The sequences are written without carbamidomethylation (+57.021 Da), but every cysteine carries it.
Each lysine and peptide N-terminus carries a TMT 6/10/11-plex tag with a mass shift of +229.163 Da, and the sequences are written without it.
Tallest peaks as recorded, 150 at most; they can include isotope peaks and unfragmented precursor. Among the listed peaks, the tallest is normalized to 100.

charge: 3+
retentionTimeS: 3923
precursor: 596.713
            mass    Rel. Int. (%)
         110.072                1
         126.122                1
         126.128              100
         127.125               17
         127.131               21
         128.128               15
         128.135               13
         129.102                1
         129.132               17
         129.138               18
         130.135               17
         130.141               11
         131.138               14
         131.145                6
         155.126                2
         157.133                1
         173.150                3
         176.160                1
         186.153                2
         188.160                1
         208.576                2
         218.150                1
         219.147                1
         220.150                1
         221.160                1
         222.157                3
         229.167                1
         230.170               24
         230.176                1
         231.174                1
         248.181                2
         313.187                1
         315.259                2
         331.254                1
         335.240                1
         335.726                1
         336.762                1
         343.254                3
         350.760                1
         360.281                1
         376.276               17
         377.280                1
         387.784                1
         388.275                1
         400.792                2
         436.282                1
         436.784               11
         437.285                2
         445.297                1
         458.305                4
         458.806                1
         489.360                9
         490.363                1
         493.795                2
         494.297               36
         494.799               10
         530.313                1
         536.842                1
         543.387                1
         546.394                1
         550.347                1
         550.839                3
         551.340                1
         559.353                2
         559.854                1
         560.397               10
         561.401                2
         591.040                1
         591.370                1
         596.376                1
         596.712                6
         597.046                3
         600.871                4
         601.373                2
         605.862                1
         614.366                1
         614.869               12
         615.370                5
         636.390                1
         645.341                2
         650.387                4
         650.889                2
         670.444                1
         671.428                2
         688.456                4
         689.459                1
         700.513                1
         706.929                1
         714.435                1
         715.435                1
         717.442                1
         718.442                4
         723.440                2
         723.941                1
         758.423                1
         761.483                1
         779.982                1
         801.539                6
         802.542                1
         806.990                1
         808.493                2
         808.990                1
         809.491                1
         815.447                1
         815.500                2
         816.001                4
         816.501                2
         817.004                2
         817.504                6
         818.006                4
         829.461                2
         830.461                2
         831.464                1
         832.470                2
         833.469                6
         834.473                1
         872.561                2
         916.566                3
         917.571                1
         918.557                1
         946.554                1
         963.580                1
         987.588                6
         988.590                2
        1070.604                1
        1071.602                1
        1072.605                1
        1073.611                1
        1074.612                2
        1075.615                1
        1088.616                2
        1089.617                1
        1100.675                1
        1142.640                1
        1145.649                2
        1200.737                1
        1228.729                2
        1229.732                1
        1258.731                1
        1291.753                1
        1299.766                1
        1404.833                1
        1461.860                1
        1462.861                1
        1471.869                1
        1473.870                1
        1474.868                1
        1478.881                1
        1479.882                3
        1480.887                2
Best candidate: LKGDDLQAIK (confident, 99%)
Mods: only the fixed ones
Calculated monoisotopic mass: 1787.1125 Da
Matched intensity: 79%
Cleavages seen: 8 of 9
Order taken from the database: G3-D4
Fragment ions: 126.122 reporter; 126.128 reporter; 127.125 reporter; 127.131 reporter; 128.128 reporter; 128.135 reporter; 129.132 reporter; 129.138 reporter; 130.135 reporter; 130.141 reporter; 131.138 reporter; 131.145 reporter; 230.170 tag ion; 231.174 tag ion iso1; 313.187 int. LQA; 315.259 a1; 343.254 b1; 350.760 b2^2+; 376.276 y1; 377.280 y1 iso1; 436.784 b4^2+; 437.285 b4^2+ iso1; 489.360 y2; 490.363 y2 iso1; 494.297 b5^2+; 494.799 b5^2+ iso1; 530.313 int. KGD; 550.839 b6^2+; 551.340 b6^2+ iso1; 560.397 y3; 561.401 y3 iso1; 591.040 parent-NH3^3+; 591.370 parent-NH3^3+ iso1; 596.712 parent^3+; 597.046 parent^3+ iso1; 605.862 b7-H2O^2+; 614.869 b7^2+; 615.370 b7^2+ iso1; 645.341 int. KGDD; 650.387 b8^2+; 650.889 b8^2+ iso1; 670.444 y4-H2O; 671.428 y4-NH3; 688.456 y4; 689.459 y4 iso1; 700.513 b2; 706.929 b9^2+; 714.435 y9-H2O^2+; 723.440 y9^2+; 723.941 y9^2+ iso1; 801.539 y5; 802.542 y5 iso1; 872.561 b4; 916.566 y6; 917.571 y6 iso1; 987.588 b5; 988.590 b5 iso1; 1070.604 y8-H2O; 1071.602 y8-H2O iso1; 1072.605 y8-H2O iso2; 1073.611 y8-H2O iso3; 1088.616 y8; 1089.617 y8 iso1; 1100.675 b6; 1200.737 a7; 1228.729 b7; 1229.732 b7 iso1; 1299.766 b8

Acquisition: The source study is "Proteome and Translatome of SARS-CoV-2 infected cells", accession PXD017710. The sample analysed here came from Homo sapiens. Experimental condition: run type: fraction series; material: cells; fraction: 6. The peptides come from proteins digested with trypsin. Which instrument and fragmentation? Q Exactive HF and HCD.